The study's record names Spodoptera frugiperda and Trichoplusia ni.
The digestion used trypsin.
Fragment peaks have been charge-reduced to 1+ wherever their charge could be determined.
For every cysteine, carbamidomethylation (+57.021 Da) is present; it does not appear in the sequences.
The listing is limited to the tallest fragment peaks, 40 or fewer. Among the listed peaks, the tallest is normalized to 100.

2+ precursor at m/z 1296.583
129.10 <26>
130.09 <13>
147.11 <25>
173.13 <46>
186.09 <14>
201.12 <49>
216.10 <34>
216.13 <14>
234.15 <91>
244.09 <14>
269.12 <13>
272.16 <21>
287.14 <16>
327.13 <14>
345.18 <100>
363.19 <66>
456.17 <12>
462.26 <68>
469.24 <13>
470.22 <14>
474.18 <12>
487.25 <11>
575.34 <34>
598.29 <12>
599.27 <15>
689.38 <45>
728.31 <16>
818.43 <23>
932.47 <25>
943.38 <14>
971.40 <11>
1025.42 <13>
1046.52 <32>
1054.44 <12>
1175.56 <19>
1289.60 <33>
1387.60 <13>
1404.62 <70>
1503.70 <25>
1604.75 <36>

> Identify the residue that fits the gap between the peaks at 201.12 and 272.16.
The residue matching the gap of 71.04 is alanine (A), residue mass 71.04.

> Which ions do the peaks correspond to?
y1-18 (129.10) | y1-17 (130.09) | y1 (147.11) | a2 (173.13) | internal AN (186.09) | b2 (201.12) | internal NT (216.10) | y2-18 (216.13) | y2 (234.15) | internal EN (244.09) | internal ANT-18 (269.12) | b3 (272.16) | internal ANT (287.14) | y3-18 (345.18) | y3 (363.19) | y4 (462.26) | b5-18 (469.24) | b5-17 (470.22) | internal NTEE (474.18) | b5 (487.25) | y5 (575.34) | b6-18 (598.29) | b6-17 (599.27) | y6 (689.38) | b7-17 (728.31) | y7 (818.43) | y8 (932.47) | b9-17 (971.40) | y9 (1046.52) | y10 (1175.56) | y11 (1289.60) | y12-17 (1387.60) | y12 (1404.62) | y13 (1503.70) | y14 (1604.75)

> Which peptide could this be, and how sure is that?
SLANTEENETVDNENNENLVESK - 0.99

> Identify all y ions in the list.
y1, y2, y3, y4, y5, y6, y7, y8, y9, y10, y11, y12, y13 and y14.

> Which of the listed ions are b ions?
b2, b3 and b5.

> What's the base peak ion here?
mz=345.18; ion=y3-18; description=the last 3 residues (ESK), charge 1+ after loss of water